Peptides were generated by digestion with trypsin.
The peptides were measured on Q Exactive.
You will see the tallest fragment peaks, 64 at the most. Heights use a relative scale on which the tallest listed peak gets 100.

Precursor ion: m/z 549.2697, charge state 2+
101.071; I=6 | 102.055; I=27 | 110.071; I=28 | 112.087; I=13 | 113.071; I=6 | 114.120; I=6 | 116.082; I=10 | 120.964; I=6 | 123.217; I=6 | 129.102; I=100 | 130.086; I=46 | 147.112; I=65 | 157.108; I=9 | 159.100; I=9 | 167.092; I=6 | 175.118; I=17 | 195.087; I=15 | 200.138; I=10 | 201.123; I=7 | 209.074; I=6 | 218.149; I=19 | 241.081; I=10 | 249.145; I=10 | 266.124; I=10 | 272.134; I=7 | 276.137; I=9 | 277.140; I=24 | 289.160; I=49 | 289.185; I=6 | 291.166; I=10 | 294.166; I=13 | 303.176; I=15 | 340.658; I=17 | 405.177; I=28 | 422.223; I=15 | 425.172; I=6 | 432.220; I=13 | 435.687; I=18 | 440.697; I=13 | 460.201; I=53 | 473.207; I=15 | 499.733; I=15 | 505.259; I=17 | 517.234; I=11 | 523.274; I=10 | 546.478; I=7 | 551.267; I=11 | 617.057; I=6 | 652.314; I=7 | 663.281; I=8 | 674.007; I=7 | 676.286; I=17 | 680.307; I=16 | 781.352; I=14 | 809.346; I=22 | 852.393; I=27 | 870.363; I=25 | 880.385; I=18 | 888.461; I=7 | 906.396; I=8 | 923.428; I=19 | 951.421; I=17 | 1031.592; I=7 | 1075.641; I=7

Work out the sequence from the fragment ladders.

With a charge of 2+, the precursor at m/z 549.2697 amounts to 1096.525 Da as a neutral molecule.

Starting from water plus a proton (19.018), the y series reads from the C-terminus:
y1 147.112: +128.094 = K
y2 218.149: +71.037 = A
y3 289.185: +71.036 = A
Subtracting the last y ion from MH+: 808.35 = an unresolved gap

We read the b series from the N-terminus, starting from a proton (1.007):
b2 294.166: +293.159 = a gap consistent with H + R
b3 422.223: +128.057 = Q
b4 551.267: +129.044 = E
b5 680.307: +129.040 = E
b6 809.346: +129.039 = E
b7 880.385: +71.039 = A
b8 951.421: +71.036 = A
End of the b ladder to MH+ - H2O: 128.10 = K

These steps get as far as [293.159]QEEEAAK, leaving the gaps open.

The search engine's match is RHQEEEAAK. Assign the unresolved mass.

293.159 = RH (calculated 293.160)
Calculated mass 1096.526 Da; observed 1096.525 Da.

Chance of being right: 99%
Matched peaks:
* 101.071 = Imm-Q
* 102.055 = Imm-E
* 110.071 = Imm-H
* 112.087 = Imm-R-NH3
* 129.102 = y1-H2O
* 130.086 = y1-NH3
* 147.112 = y1
* 200.138 = y2-H2O
* 201.123 = y2-NH3
* 218.149 = y2
* 276.137 = b4++
* 277.140 = b2-NH3
* 289.185 = y3
* 294.166 = b2
* 340.658 = b5++
* 405.177 = b6++
* 422.223 = b3
* 440.697 = b7++
* 523.274 = a4
* 551.267 = b4
* 652.314 = a5
* 663.281 = b5-NH3
* 680.307 = b5
* 781.352 = a6
* 809.346 = b6
* 852.393 = a7
* 880.385 = b7
* 923.428 = a8
* 951.421 = b8